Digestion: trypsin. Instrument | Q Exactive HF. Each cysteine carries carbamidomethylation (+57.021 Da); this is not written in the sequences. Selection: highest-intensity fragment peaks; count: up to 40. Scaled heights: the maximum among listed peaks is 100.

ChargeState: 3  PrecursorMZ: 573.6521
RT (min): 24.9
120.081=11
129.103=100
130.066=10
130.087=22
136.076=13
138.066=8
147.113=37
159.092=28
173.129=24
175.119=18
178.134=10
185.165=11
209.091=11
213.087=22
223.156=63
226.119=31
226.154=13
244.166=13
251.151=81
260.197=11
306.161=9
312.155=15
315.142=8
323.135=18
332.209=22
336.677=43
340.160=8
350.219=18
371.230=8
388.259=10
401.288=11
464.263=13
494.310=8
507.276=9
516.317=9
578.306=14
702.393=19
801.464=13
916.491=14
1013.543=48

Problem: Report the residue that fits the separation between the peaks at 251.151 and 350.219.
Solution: With a residue mass of 99.068, valine (V) matches the gap of 99.068.

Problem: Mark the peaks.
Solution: 129.10: y(1)-H2O; 130.09: y(1)-NH3; 147.11: y(1); 159.09: immonium W; 213.09: internal PD; 223.16: a(2); 226.15: internal KP; 251.15: b(2); 260.20: y(2); 312.16: internal PDV; 332.21: b(3)-H2O; 350.22: b(3); 371.23: y(3)-NH3; 388.26: y(3); 464.26: b(4); 507.28: y(8)^2; 516.32: y(4); 578.31: b(5); 702.39: y(5); 801.46: y(6); 916.49: y(7); 1013.54: y(8)

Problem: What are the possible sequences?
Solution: HLVNNKPDVWQQLK (confident)